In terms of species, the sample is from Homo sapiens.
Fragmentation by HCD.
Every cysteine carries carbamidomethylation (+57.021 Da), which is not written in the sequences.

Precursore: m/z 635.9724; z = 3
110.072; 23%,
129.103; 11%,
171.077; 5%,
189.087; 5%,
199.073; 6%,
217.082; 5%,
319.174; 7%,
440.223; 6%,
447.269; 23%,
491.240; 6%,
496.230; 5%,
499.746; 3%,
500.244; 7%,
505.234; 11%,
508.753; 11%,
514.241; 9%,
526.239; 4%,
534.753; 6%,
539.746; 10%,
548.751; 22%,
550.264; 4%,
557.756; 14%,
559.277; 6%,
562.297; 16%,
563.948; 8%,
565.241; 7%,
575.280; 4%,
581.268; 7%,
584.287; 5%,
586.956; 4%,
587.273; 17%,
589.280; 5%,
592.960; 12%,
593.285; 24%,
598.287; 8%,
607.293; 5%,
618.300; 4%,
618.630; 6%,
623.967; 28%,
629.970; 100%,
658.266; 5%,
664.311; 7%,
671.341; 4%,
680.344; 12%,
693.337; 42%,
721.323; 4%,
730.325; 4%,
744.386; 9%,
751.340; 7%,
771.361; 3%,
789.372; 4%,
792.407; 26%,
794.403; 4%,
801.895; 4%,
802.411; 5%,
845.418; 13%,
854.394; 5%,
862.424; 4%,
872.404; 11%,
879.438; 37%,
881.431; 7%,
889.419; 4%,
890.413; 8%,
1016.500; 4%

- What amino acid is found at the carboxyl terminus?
  Lysine, i.e. K.

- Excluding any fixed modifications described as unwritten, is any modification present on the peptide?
  Modifications to report: none.

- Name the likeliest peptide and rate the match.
  ESSDKEITHSVMDSGRK
ID confidence: 0.99

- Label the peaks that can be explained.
  447.269	y_4
562.297	y_5
693.337	y_6
792.407	y_7
879.438	y_8
440.223	y_8^2
1016.500	y_9
508.753	y_9^2
559.277	y_10^2
680.344	y_12^2
744.386	y_13^2
801.895	y_14^2
845.418	y_15^2
563.948	y_15^3
592.960	y_16^3
217.082	b_2
789.372	b_7
890.413	b_8
514.241	b_9^2
557.756	b_10^2
607.293	b_11^2
730.325	b_13^2
129.103	y_1-18
499.746	y_9-18^2
500.244	y_9-17^2
671.341	y_12-18^2
199.073	b_2-18
658.266	b_6-18
771.361	b_7-18
872.404	b_8-18
505.234	b_9-18^2
548.751	b_10-18^2
598.287	b_11-18^2
721.323	b_13-18^2
189.087	a_2
862.424	a_8
629.970	prec-18^3
110.072	imm(H)